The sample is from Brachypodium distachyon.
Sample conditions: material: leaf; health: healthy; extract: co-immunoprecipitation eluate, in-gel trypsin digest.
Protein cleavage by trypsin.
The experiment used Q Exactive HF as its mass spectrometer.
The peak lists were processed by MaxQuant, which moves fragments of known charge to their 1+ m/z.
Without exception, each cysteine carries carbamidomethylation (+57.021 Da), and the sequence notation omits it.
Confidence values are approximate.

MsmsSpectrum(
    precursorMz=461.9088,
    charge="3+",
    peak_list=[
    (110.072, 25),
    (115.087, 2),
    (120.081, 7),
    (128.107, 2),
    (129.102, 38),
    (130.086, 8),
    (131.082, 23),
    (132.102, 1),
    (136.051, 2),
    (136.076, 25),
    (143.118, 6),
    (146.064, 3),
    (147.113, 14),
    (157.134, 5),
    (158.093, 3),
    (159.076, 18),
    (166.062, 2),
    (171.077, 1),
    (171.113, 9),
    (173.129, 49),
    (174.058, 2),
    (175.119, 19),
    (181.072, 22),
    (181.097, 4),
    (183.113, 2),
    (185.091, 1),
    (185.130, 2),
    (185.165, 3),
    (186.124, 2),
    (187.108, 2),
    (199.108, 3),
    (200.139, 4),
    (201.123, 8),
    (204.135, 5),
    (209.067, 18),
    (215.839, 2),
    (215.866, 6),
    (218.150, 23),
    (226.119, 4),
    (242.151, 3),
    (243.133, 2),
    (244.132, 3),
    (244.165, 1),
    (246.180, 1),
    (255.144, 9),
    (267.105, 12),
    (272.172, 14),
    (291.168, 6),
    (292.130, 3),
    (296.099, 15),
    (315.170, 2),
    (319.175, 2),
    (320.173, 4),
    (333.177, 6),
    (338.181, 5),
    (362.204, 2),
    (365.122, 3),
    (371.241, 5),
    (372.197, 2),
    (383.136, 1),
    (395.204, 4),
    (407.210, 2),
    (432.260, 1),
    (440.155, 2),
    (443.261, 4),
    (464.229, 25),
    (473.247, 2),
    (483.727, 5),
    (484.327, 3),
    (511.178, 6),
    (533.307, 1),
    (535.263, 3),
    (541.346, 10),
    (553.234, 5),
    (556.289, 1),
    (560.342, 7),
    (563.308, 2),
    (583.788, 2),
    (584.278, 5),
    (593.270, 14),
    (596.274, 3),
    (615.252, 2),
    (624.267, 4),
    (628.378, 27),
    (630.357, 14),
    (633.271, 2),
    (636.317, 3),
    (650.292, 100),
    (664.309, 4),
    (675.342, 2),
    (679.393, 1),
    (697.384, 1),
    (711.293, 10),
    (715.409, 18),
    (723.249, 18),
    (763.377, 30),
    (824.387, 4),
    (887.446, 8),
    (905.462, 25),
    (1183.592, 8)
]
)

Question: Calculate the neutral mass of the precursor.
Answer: A neutral mass of 1382.705 Da follows from (m/z − 1.00728) × 3.

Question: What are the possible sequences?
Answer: SIHEEDLVKDAK [firm, 99%]

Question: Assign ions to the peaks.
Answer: y1 = 147.113 | y2 = 218.150 | y3 = 333.177 | y5 = 560.342 | y10 = 1183.592 | y10(3+) = 395.204 | b2 = 201.123 | b3 = 338.181 | b5 = 596.274 | b6 = 711.293 | b7 = 824.387 | b10(2+) = 583.788 | y1-H2O = 129.102 | y1-NH3 = 130.086 | y2-H2O = 200.139 | y3-H2O = 315.170 | y4-H2O = 443.261 | b2-H2O = 183.113 | b3-H2O = 320.173 | a2 = 173.129 | internal HEED = 511.178 | immonium H = 110.072